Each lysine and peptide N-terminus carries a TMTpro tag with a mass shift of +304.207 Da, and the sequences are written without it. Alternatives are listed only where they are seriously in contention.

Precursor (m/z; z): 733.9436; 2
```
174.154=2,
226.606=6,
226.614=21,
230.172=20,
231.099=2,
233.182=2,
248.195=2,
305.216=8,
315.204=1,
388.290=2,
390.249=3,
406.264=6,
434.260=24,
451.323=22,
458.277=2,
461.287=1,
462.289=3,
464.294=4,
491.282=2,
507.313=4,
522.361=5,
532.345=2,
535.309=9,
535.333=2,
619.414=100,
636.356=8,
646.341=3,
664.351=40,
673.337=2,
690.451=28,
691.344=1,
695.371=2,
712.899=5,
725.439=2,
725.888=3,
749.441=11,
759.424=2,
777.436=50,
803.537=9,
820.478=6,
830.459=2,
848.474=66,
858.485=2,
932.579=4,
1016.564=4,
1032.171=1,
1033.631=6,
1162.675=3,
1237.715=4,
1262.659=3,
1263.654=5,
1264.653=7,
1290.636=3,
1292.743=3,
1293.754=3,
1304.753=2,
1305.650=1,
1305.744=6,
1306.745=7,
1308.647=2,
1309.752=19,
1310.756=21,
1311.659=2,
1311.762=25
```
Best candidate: ETELAPAK
Match probability: 0.99
Modifications: only the fixed ones; Error: +6.1 ppm; Explained intensity: 67%; Backbone bonds with an ion: 7 of 7; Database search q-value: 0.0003; Protein match: Microtubule-associated protein 4 (Map4, P27546); Species: Mus musculus; Observed mass: 1465.873 Da; Order not fixed by the main ion series: none
Ion assignments:
m/z 451.32: y1
m/z 522.36: y2
m/z 619.41: y3
m/z 690.45: y4
m/z 803.54: y5
m/z 932.58: y6
m/z 1033.63: y7
m/z 434.26: b1
m/z 535.31: b2
m/z 664.35: b3
m/z 777.44: b4
m/z 848.47: b5
m/z 1016.56: b7
m/z 458.28: y6-NH3++
m/z 646.34: b3-H2O
m/z 759.42: b4-H2O
m/z 830.46: b5-H2O
m/z 406.26: a1
m/z 507.31: a2
m/z 636.36: a3
m/z 749.44: a4
m/z 820.48: a5
m/z 231.10: internal TE
m/z 305.22: cleaved tag

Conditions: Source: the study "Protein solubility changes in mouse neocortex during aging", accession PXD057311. Sample species: Mus musculus. Experimental condition: run type: fraction series; material: neocortex; fraction: basic pH fraction 54. Digest: trypsin. Fragmentation: HCD; instrument: Orbitrap Exploris 480.